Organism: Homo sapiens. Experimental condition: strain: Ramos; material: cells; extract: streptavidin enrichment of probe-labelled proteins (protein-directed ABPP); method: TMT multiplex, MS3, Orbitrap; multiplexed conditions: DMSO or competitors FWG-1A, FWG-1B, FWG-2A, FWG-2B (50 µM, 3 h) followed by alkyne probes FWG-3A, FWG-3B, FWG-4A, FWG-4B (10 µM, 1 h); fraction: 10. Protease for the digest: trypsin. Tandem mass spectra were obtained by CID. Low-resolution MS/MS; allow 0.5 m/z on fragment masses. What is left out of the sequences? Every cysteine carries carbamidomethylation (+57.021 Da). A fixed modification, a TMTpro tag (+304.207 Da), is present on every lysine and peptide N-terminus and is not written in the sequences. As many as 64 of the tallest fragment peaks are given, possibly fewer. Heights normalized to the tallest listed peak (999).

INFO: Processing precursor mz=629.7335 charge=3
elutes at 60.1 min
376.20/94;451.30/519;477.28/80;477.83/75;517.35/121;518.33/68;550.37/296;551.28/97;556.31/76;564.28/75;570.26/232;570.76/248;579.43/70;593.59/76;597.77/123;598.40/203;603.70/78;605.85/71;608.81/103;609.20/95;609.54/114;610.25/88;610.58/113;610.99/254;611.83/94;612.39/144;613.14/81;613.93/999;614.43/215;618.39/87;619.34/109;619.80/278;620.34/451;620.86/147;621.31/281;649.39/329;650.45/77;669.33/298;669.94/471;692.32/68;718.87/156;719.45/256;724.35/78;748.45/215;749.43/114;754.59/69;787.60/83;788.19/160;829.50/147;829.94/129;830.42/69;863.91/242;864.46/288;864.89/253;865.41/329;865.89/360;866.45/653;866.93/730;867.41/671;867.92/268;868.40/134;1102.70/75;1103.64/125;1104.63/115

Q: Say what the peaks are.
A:
451.30: y1
550.37: y2
649.39: y3
748.45: y4
866.45: b2
477.28: b3++
570.76: b4++
620.34: b5++
669.33: b6++
718.87: b7++
610.99: b5-H2O++
551.28: y2 isotope
650.45: y3 isotope
749.43: y4 isotope

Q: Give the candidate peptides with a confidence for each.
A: {"KESWVVVK": "confident"}

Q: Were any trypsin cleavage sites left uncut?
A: The chain stayed uncut after K1, which makes 1.